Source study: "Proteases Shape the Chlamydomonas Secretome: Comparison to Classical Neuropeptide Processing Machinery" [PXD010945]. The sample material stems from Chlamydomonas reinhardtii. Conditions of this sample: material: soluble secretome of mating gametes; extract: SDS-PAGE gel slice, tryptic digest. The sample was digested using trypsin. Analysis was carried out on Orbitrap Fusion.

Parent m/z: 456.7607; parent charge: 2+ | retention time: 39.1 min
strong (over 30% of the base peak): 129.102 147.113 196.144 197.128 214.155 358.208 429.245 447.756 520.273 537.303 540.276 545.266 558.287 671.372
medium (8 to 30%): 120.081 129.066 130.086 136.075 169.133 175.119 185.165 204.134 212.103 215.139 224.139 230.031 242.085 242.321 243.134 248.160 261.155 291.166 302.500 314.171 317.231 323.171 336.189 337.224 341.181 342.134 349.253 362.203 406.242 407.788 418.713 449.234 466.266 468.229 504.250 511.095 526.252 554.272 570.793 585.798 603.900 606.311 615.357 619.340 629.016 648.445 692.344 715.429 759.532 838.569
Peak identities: y_1 +K (147.113); y_2 +N (261.155); y_3 +P (358.208); y_4 +A (429.245); y_5 +E (558.287); y_6 +L (671.372); y_6²⁺ (336.189); y_1-H2O (129.102); y_1-NH3 (130.086); y_3-NH3 (341.181); y_5-H2O (540.276); b_2-H2O (224.139); b_3-H2O (337.224); b_4-H2O (466.266); b_5-H2O (537.303); a_2 (214.155); precursor-H2O²⁺ (447.756); internal LEA (314.171)
Candidates:
1. QILEAPNK | 0.99
PTMs: none; Formula: C40H69N11O13; Share of listed intensity explained: 43%; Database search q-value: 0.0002; From protein: Plastid lipid-associated protein/fibrillin conserved domain-containing protein (CHLRE_07g325736v5, A0A2K3DJF7); Residues: 152-159; Organism: Chlamydomonas reinhardtii; Measured neutral mass: 911.507 Da